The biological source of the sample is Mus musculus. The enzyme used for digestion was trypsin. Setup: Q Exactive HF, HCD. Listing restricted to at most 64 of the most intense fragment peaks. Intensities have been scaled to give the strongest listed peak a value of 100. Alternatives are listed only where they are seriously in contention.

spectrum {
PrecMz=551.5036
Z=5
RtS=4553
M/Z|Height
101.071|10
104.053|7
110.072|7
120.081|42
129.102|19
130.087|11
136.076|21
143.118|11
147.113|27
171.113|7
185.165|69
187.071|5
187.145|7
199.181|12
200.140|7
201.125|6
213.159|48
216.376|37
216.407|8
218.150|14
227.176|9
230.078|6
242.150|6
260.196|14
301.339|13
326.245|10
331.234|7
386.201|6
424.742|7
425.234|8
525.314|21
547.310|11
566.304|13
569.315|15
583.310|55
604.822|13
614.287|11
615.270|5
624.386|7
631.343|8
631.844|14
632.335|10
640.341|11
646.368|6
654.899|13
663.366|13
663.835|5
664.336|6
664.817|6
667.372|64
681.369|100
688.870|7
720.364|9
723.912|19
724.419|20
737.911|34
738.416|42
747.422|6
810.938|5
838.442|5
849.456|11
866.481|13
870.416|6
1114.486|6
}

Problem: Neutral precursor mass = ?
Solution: Result 2752.482 Da; calc: (m/z − 1.00728) × 5.

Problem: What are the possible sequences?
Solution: VSEYARRFGVPVIADGGIQNVGHIAK (firm)

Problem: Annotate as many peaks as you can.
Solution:
101.071  imm(Q)
110.072  imm(H)
120.081  imm(F)
129.102  y1-H2O
130.087  y1-NH3
136.076  imm(Y)
143.118  int(GI-CO)
147.113  y1
171.113  int(GI)
185.165  int(VI-CO)
187.071  int(AD)
200.140  y2-H2O
201.125  y2-NH3
213.159  int(VI)
218.150  y2
230.078  int(DGG)
242.150  int(IQ)
331.234  y3
425.234  y8-NH3 2+
525.314  y5
547.310  y11 2+
583.310  b10 2+
604.822  y12 2+
624.386  y6
640.341  y13 2+
681.369  b12 2+
737.911  b13 2+
738.416  b13 2+ isotope
849.456  y8-NH3
866.481  y8

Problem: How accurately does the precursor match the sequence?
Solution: Referenced to the computed m/z of 551.5027, the error is +1.6 ppm.

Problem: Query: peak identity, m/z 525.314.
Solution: That peak, m/z 525.314, is y5: the last 5 residues (GHIAK), charge 1+.

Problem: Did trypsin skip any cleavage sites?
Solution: 2 skipped, after R6 and R7.